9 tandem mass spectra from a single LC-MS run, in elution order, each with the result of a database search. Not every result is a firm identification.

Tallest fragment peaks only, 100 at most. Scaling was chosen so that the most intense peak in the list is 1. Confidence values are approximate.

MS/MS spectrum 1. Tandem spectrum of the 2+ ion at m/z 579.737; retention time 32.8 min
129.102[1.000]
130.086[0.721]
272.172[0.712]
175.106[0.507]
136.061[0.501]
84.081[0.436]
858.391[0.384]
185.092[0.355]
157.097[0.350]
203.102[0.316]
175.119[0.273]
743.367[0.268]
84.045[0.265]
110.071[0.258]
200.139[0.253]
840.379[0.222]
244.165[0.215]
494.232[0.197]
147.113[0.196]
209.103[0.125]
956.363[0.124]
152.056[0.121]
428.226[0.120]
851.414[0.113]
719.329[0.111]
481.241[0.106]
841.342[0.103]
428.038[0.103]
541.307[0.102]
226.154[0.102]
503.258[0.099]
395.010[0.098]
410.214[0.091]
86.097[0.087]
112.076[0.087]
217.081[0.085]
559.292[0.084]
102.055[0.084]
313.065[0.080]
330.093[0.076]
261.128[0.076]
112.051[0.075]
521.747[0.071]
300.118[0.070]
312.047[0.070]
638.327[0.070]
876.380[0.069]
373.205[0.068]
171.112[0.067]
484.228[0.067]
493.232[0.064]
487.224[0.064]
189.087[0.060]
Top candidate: TTDSDLSS[+79.9663]PR (confidence 85%) or TTDSDLS[+79.9663]SPR (confidence 15%)
The peaks do not settle the modification site.
Fragment matches (first sequence): y1 at 175.119; y2 at 272.172; y7 at 841.342; y8 at 956.363; b2 at 203.102; y4-H3PO4 at 428.226; y5-H3PO4 at 541.307; y7-H3PO4 at 743.367; y8-H3PO4 at 858.391; b2-H2O at 185.092; b3-H2O at 300.118; a2 at 175.106; imm(L/I) at 86.097

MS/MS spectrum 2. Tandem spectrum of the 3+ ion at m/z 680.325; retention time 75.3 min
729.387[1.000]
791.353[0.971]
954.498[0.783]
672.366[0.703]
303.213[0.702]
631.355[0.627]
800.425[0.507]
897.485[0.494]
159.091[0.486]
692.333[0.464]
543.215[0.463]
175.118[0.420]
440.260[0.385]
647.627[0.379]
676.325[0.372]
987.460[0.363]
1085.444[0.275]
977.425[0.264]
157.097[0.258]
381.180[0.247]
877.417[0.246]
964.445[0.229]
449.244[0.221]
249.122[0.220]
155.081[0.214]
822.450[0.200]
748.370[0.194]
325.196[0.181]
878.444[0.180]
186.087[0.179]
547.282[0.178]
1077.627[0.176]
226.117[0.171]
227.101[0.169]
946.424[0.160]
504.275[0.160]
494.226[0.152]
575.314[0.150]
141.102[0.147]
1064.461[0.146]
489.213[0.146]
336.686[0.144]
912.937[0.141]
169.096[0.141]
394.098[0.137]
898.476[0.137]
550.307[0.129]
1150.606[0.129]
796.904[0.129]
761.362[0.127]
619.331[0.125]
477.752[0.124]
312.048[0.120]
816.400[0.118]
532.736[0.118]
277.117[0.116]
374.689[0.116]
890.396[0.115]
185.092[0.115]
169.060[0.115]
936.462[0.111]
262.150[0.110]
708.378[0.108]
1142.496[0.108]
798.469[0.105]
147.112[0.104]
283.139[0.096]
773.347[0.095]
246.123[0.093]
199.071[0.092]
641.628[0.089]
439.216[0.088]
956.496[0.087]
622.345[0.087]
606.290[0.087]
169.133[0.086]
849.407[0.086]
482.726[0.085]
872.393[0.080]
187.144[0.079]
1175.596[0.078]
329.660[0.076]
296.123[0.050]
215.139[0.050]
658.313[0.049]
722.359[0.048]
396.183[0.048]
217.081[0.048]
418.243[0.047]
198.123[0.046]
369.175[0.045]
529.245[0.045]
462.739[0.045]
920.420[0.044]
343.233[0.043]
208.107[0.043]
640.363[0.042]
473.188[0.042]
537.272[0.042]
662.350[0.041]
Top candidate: GQGTLQHS[+79.9663]PVGPAGPASIER (confidence 85%)
Fragment matches: y1 at 175.118; y4 at 504.275; y5 at 575.314; y6 at 672.366; y6^2 at 336.686; y7 at 729.387; y8 at 800.425; y9 at 897.485; y9^2 at 449.244; y10 at 954.498; y10^2 at 477.752; b2 at 186.087; b7 at 722.359; b11 at 1142.496; b2-NH3 at 169.060; int. GPA at 226.117; int. GPAG at 283.139

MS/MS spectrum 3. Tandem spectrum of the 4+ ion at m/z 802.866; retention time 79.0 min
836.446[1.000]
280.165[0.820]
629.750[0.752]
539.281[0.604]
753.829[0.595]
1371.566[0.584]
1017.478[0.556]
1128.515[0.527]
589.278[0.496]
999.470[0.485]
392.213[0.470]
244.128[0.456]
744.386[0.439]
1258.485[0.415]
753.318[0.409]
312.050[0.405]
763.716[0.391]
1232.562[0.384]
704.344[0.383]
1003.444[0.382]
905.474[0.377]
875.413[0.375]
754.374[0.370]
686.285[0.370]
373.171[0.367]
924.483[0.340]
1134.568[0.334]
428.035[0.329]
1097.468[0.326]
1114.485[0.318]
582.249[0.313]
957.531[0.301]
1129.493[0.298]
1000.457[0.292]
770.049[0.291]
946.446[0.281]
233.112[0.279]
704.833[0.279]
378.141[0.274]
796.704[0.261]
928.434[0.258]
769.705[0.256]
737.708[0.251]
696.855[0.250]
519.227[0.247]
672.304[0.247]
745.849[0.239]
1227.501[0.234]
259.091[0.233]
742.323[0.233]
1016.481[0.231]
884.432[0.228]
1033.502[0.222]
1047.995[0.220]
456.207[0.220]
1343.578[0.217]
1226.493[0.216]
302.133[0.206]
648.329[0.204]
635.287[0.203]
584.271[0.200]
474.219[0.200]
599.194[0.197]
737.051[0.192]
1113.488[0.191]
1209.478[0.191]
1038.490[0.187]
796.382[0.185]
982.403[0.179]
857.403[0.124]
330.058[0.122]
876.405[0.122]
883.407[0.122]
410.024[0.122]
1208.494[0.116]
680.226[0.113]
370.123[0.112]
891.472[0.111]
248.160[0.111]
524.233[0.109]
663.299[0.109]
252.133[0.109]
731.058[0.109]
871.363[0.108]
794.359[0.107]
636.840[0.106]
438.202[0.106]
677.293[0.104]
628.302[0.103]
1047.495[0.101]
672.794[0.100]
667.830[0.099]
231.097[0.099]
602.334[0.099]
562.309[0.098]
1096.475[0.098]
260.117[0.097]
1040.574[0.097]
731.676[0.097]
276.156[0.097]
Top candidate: KGEGTTATEAAPATGSKPDEPGKAGET[+79.9663]PSEEK (confidence 30%) or KGEGTTATEAAPATGS[+79.9663]KPDEPGKAGETPSEEK (confidence 20%) or KGEGTTATEAAPAT[+79.9663]GSKPDEPGKAGETPSEEK (confidence 10%)
The peaks do not settle the modification site.
Fragment matches (first sequence): y2 at 276.156; y5 at 589.278; y21^2 at 1096.475; b9 at 875.413; b9^2 at 438.202; b10 at 946.446; b11 at 1017.478; y4-H2O at 474.219; y6-H3PO4 at 672.304; y17-H3PO4^2 at 884.432; y19-H2O^2 at 1003.444; y21-H3PO4^2 at 1047.495; b5-NH3 at 456.207; b7-NH3 at 628.302; b9-H2O at 857.403; b10-H2O at 928.434; b11-H2O at 999.470; b11-NH3 at 1000.457; b13-H2O^2 at 584.271; b14-NH3^2 at 635.287; y21-H3PO4^2 13C at 1047.995

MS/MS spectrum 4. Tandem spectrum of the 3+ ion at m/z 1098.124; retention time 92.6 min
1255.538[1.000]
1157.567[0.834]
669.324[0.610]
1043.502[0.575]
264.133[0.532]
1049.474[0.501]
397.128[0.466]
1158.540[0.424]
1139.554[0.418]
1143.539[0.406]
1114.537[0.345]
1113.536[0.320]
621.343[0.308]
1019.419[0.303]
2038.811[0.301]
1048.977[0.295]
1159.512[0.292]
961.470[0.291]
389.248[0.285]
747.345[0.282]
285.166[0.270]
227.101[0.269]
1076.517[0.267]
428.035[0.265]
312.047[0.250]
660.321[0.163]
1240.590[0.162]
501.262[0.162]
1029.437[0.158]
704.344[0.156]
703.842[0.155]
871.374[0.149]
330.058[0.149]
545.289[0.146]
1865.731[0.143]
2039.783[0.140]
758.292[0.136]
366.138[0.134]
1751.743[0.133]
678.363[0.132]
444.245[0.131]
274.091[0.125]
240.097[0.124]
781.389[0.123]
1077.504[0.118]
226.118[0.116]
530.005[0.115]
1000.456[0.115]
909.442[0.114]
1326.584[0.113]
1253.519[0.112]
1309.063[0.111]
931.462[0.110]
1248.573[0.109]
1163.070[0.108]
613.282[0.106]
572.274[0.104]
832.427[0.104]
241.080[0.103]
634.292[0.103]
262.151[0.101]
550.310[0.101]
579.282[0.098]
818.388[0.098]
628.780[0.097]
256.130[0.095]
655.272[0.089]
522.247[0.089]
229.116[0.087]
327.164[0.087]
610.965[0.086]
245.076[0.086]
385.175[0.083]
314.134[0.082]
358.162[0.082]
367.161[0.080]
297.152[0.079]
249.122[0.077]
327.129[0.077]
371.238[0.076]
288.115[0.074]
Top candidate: GARPPAAGPGEDGDEDEEDTAPESALDTS[+79.9663]LDK (confidence 95%)
Fragment matches: y6 at 758.292; y7 at 871.374; y9 at 1029.437; y11 at 1255.538; y12 at 1326.584; b3 at 285.166; b6 at 550.310; b7 at 621.343; b8 at 678.363; b10 at 832.427; b11 at 961.470; b12 at 1076.517; b14 at 1248.573; b19 at 1865.731; b21^2 at 1019.419; y4-H3PO4 at 444.245; y5-H3PO4 at 545.289; y6-H3PO4 at 660.321; y9-H3PO4 at 931.462; y11-H3PO4 at 1157.567; y11-H3PO4^2 at 579.282; y12-NH3^2 at 655.272; int. AGP at 226.118; int. DTA at 288.115; int. PAAG at 297.152; int. PES at 314.134; int. PESALD at 613.282

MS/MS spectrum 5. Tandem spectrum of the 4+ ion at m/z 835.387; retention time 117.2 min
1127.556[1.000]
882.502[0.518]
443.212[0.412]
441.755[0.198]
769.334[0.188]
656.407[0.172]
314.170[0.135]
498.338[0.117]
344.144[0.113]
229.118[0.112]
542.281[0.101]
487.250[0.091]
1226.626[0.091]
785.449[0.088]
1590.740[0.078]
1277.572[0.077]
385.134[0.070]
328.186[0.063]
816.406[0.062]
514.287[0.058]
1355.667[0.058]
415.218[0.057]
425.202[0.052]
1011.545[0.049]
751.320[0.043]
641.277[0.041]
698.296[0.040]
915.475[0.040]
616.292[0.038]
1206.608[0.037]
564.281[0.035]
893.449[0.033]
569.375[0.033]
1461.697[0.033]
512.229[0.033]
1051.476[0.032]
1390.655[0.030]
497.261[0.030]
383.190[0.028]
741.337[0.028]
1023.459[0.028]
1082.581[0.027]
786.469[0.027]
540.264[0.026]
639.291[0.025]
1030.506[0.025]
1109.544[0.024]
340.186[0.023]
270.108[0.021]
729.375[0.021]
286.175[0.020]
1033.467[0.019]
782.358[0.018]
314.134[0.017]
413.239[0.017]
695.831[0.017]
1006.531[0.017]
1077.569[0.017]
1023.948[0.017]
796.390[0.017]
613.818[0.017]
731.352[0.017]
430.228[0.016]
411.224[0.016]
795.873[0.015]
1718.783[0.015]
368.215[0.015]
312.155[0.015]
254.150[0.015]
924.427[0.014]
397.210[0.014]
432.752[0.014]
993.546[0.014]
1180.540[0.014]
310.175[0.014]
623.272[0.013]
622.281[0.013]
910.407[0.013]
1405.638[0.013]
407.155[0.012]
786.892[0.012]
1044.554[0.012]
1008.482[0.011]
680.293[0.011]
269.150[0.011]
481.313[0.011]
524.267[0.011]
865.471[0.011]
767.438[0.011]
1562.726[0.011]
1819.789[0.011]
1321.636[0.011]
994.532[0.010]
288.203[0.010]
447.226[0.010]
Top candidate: AS[+79.9663]LEEEGAPGDDPSGRPATPELAEPESAPILR (confidence 95%)
Fragment matches: y2 at 288.203; y4 at 498.338; y5 at 569.375; y6 at 656.407; y7 at 785.449; y8 at 882.502; y8^2 at 441.755; y9 at 1011.545; y10 at 1082.581; y20^2 at 1044.554; y4-NH3 at 481.313; y7-H2O at 767.438; y8-NH3 at 865.471; y8-H2O^2 at 432.752; b3-H3PO4 at 254.150; b4-H3PO4 at 383.190; b5-H3PO4 at 512.229; b6-H3PO4 at 641.277; b7-H3PO4 at 698.296; b8-H3PO4 at 769.334; b19-H3PO4^2 at 910.407; b21-H3PO4^2 at 1023.459; int. PGD at 270.108; int. PES at 314.134; int. PEL at 340.186; int. PGDD at 385.134; int. PELA at 411.224; int. PELAE at 540.264
Looks chimeric with: VDVEVPDVSLEGPEGK, charge 2, m/z 834.92; its peaks: b3 at 314.170; y4 at 430.228; b4 at 443.212; y5 at 487.250; b5 at 542.281; y6 at 616.292; y7 at 729.375; y8 at 816.406; y9 at 915.475; y10 at 1030.506; y11 at 1127.556; y12 at 1226.626; y13 at 1355.667

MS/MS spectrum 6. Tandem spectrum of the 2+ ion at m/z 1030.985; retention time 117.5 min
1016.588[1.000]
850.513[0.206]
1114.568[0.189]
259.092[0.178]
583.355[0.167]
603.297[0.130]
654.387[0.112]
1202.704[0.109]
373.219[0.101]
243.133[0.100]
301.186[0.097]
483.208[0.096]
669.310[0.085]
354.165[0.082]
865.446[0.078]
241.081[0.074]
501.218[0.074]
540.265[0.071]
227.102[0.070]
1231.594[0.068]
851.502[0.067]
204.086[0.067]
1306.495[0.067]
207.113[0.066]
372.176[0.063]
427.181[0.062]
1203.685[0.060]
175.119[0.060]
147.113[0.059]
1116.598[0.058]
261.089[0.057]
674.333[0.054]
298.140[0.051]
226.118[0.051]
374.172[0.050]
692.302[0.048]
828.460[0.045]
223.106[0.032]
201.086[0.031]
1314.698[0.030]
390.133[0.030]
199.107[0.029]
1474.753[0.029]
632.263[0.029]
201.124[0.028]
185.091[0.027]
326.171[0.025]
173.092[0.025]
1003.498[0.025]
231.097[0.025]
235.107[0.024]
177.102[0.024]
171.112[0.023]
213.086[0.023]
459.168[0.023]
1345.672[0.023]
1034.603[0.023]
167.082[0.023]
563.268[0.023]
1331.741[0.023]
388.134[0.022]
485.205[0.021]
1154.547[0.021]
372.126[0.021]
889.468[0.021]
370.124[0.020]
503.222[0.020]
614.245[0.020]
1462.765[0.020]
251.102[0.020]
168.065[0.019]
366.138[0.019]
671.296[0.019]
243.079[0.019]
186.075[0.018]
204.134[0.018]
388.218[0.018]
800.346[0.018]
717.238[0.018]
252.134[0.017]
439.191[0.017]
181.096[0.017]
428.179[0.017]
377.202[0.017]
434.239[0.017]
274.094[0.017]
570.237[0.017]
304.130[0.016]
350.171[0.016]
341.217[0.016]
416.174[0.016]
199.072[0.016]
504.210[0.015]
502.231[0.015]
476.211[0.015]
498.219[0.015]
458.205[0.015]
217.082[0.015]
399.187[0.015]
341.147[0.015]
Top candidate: EELEMESVPS[+79.9663]PVAPLPTR (confidence 99%)
Fragment matches: y1 at 175.119; y3 at 373.219; y5 at 583.355; y6 at 654.387; y8 at 850.513; y10 at 1114.568; b2 at 259.092; b3 at 372.176; b4 at 501.218; b5 at 632.263; y10-H3PO4 at 1016.588; y13-H3PO4 at 1331.741; y14-H3PO4 at 1462.765; b2-H2O at 241.081; b3-H2O at 354.165; b4-H2O at 483.208; b5-H2O at 614.245; a2 at 231.097; int. VA at 171.112; int. PT-H2O at 181.096; int. ES-H2O at 199.072; int. PT at 199.107; int. ES at 217.082; int. EM-H2O at 243.079; int. EL at 243.133; int. EM at 261.089; int. LEM at 374.172; int. EME at 390.133

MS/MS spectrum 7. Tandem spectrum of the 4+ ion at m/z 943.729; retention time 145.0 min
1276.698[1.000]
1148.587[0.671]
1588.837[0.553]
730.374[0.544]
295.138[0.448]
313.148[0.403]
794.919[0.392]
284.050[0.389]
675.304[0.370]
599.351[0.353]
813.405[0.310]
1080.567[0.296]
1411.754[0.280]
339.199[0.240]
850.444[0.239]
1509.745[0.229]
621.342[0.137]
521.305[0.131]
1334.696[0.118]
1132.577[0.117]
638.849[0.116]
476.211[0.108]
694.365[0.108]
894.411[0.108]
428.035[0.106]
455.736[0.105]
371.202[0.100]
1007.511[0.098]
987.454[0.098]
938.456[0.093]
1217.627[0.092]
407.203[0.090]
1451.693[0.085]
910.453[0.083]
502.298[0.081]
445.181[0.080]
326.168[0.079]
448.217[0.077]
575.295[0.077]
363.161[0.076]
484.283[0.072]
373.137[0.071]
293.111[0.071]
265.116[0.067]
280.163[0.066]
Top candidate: YEPLQVT[+79.9663]PPPPPLPSQYAQPSQPVTSASLHIHSK (confidence 65%) or YEPLQVTPPPPPLPS[+79.9663]QYAQPSQPVTSASLHIHSK (confidence 15%) or YEPLQVTPPPPPLPSQY[+79.9663]AQPSQPVTSASLHIHSK (confidence 10%)
The peaks do not settle the modification site.
Fragment matches (first sequence): y3 at 371.202; y4 at 484.283; y5 at 621.342; y10 at 1080.567; y12 at 1276.698; y12^2 at 638.849; y15 at 1588.837; y15^2 at 794.919; b2 at 293.111; b6 at 730.374; b13 at 1509.745; y13-NH3^2 at 694.365; y16-NH3^2 at 850.444; b7-H3PO4 at 813.405; b8-H3PO4 at 910.453; b9-H3PO4 at 1007.511; b13-H3PO4 at 1411.754; a2 at 265.116; int. PSQ-H2O at 295.138; int. PSQ at 313.148; int. PLQ at 339.199; int. QYA at 363.161; int. PSQY at 476.211; int. PPPPL at 502.298; int. PPPPPL at 599.351; int. PSQYAQ at 675.304

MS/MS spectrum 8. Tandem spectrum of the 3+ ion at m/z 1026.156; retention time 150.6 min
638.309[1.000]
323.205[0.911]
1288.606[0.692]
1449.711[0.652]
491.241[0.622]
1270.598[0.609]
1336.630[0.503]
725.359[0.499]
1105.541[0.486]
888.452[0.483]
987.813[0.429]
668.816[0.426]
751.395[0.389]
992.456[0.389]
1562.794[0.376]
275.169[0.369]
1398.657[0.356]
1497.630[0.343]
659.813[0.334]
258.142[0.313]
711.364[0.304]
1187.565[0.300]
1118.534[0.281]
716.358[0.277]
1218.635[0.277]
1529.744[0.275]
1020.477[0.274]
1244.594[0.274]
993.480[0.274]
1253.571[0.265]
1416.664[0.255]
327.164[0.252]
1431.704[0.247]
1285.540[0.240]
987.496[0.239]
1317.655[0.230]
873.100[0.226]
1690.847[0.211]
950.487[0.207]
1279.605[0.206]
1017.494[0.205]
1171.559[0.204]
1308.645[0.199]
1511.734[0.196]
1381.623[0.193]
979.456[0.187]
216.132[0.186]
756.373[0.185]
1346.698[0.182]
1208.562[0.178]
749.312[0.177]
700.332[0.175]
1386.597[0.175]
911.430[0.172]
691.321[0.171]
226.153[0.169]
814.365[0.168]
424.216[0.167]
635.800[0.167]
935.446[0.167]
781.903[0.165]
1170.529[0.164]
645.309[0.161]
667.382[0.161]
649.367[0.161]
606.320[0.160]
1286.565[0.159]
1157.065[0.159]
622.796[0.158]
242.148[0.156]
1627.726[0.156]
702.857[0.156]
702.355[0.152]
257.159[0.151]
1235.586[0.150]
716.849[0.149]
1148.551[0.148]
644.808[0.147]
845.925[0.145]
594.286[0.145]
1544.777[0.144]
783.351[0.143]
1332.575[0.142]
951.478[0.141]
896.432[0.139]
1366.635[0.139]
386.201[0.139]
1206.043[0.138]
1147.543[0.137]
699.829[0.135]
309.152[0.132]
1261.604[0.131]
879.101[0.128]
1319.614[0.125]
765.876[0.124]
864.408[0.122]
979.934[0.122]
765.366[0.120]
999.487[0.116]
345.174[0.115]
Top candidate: ESKPPKPADEEAGIIQTS[+79.9663]TEHIFSEQK (confidence 95%) or ESKPPKPADEEAGIIQTST[+79.9663]EHIFSEQK (confidence 5%)
The peaks do not settle the modification site.
Fragment matches (first sequence): y2 at 275.169; y4 at 491.241; y5 at 638.309; y6 at 751.395; y7 at 888.452; y8 at 1017.494; y9 at 1118.534; y10 at 1285.540; y11 at 1386.597; y13 at 1627.726; y13^2 at 814.365; y24^2 at 1366.635; y24^3 at 911.430; b3 at 345.174; b9 at 950.487; b11 at 1208.562; b12 at 1279.605; b13 at 1336.630; b13^2 at 668.816; b14 at 1449.711; b14^2 at 725.359; b15 at 1562.794; b15^2 at 781.903; b16 at 1690.847; b16^2 at 845.925; y2-H2O at 257.159; y2-NH3 at 258.142; y3-H2O at 386.201; y8-H2O at 999.487; y10-H3PO4 at 1187.565; y10-H3PO4^2 at 594.286; y11-H3PO4 at 1288.606; y11-H3PO4^2 at 644.808; y12-H3PO4 at 1416.664; y12-NH3 at 1497.630; y12-NH3^2 at 749.312; y13-H3PO4 at 1529.744; y24-H3PO4^2 at 1317.655; b3-H2O at 327.164; b4-H2O at 424.216; b6-H2O at 649.367; b12-H2O at 1261.604; b13-NH3 at 1319.614; b13-H2O^2 at 659.813; b14-H2O at 1431.704; b14-H2O^2 at 716.358; b14-NH3^2 at 716.849; b15-H2O at 1544.777; parent-H3PO4^3 at 993.480; parent-NH3^3 at 1020.477; int. SK at 216.132; int. KP at 226.153; int. IQ at 242.148; int. KPP at 323.205; int. PPKPAD at 606.320; y11-H3PO4^2 13C at 645.309

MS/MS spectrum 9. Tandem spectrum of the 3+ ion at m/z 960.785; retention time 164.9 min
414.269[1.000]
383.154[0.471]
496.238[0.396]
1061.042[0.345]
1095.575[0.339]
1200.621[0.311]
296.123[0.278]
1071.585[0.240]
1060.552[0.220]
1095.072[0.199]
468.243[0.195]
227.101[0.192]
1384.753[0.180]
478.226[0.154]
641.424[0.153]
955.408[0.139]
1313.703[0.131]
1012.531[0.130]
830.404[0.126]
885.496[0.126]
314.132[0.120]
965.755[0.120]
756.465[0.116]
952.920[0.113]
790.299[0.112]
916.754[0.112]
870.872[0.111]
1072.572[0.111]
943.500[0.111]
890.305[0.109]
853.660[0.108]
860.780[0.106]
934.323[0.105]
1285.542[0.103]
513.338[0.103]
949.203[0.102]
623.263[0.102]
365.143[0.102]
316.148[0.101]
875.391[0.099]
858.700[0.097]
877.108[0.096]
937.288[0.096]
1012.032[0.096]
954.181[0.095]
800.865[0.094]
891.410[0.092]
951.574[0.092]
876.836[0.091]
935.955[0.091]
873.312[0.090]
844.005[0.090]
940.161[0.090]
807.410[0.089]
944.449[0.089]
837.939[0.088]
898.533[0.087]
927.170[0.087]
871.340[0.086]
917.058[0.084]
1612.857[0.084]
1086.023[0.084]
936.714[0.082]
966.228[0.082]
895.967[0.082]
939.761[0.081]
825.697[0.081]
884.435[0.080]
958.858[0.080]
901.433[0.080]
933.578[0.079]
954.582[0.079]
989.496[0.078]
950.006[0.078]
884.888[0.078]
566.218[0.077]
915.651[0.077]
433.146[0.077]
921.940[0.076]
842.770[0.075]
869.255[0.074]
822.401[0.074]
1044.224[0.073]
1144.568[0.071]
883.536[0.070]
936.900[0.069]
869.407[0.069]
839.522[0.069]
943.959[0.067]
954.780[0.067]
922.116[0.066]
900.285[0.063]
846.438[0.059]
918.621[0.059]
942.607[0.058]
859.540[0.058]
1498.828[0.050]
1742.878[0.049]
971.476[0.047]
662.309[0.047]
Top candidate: S[+79.9663]PESLPS[+79.9663]PALEDIAIEWEDKVPGLK (confidence 55%) or SPES[+79.9663]LPS[+79.9663]PALEDIAIEWEDKVPGLK (confidence 45%)
The peaks do not settle the modification site.
Fragment matches (first sequence): y4 at 414.269; y5 at 513.338; y6 at 641.424; y7 at 756.465; y8 at 885.496; y9 at 1071.585; y10 at 1200.621; y11 at 1313.703; y12 at 1384.753; y14 at 1612.857; y18^2 at 1012.032; y20-H3PO4^2 at 1095.072; b3-H3PO4 at 296.123; b4-H3PO4 at 383.154; b5-H3PO4 at 496.238; b12-H3PO4 at 1285.542; parent-H2O^3 at 954.780; int. PES at 314.132; int. PS[+79.9663]PA at 433.146; y18^2 13C at 1012.531; y20-H3PO4^2 13C at 1095.575

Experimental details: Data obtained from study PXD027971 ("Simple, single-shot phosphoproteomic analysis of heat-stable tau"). Species listed for the study: Macaca mulatta and Rattus norvegicus. Sample conditions: material: dorsolateral prefrontal cortex; time: 15.5 years of age; age group: young; extract: heat-stable fraction, TiO2 phosphopeptide enrichment. Enzyme used for proteolysis: trypsin. Acquired on Q Exactive.